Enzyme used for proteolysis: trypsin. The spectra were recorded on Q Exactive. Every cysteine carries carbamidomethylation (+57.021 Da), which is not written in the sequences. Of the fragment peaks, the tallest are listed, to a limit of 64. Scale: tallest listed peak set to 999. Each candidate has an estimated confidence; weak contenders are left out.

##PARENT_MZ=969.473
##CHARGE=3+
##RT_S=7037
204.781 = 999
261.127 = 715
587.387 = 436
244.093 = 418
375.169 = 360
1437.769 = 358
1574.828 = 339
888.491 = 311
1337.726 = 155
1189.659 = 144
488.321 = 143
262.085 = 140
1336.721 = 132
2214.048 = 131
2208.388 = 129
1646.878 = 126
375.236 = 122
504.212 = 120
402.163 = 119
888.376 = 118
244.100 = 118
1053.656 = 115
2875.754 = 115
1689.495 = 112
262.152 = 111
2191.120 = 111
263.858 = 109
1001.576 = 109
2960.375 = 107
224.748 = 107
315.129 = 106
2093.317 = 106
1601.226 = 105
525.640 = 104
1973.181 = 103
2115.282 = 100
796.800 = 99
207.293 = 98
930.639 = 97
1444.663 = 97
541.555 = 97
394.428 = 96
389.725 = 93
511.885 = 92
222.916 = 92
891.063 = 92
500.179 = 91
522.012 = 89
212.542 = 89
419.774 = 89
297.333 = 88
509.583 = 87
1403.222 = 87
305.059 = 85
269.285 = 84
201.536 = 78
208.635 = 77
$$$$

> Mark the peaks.
y2 +SR 262.152
y3 +L 375.236
y4 +L 488.321
y5 +V 587.387
y7 +WD 888.491
y8 +I 1001.576
y10 +TS 1189.659
y11 +F 1336.721
y12 +T 1437.769
y13 +H 1574.828
b2 +LM(ox) 261.127
b3 +N 375.169
b4 +E 504.212
int. NEA 315.129
int. SDQA 402.163
y11 13C 1337.726

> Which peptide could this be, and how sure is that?
LM(ox)NEAGESDQAVAHTFTSIWDVLLSR
Estimated confidence: confident